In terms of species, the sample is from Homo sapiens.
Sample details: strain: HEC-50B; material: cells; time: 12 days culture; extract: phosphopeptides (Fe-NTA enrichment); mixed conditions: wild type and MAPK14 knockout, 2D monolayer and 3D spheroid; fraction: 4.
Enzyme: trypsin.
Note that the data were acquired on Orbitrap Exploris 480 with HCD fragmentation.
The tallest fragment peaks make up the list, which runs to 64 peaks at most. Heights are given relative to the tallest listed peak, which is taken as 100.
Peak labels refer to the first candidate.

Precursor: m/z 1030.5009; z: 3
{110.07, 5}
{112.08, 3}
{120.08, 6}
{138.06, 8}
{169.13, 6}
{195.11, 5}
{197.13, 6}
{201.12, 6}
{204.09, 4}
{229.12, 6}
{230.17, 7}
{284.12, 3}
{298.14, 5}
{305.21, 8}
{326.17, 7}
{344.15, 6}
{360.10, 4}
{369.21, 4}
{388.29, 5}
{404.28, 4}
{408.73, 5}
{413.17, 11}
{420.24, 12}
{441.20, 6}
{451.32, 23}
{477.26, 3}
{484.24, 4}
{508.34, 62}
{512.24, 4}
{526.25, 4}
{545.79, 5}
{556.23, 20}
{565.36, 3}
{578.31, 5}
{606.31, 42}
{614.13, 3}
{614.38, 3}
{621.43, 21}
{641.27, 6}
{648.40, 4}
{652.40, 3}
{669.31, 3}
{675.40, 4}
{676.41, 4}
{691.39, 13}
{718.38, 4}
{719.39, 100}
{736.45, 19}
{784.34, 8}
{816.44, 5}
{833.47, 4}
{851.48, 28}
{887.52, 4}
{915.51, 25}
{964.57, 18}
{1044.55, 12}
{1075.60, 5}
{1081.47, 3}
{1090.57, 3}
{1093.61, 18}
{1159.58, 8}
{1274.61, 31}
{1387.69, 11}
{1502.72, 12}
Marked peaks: {"719.39": "b4", "508.34": "y2", "606.31": "b3", "1274.61": "b9", "851.48": "y5", "915.51": "b6", "451.32": "y1", "621.43": "y3", "556.23": "int. PVEDD", "736.45": "y4", "964.57": "y6", "1093.61": "y7", "691.39": "a4", "420.24": "b1", "1044.55": "b7", "1502.72": "b11", "1387.69": "b10", "305.21": "intact tag", "1159.58": "b8", "326.17": "int. PVE", "229.12": "int. VE", "441.20": "int. PVED", "169.13": "int. PV-CO", "197.13": "int. PV", "344.15": "int. VED", "201.12": "int. VE-CO", "578.31": "a3", "816.44": "b5", "1075.60": "y7-H2O", "833.47": "y5-H2O", "360.10": "int. EDD", "887.52": "a6", "669.31": "int. PVEDDI", "477.26": "b2"}
Peptide: (+304.21)-DGELPVEDDIDLS(+79.97)DVELDDLGK(+304.21)
Confidence in the match: almost certain
Modified residues: a TMTpro tag on the N-terminus, phosphorylation on S13 and a TMTpro tag on K22; Elemental formula: C117[13C]14H212N25[15N]4O53P; Monoisotopic mass: 3088.4874 Da; Cleavages seen: 18 of 21; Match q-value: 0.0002; Source protein: Protein disulfide-isomerase A6 (PDIA6, Q15084); Residues: 416-437; Species: Homo sapiens; Precursor neutral mass: 3088.481 Da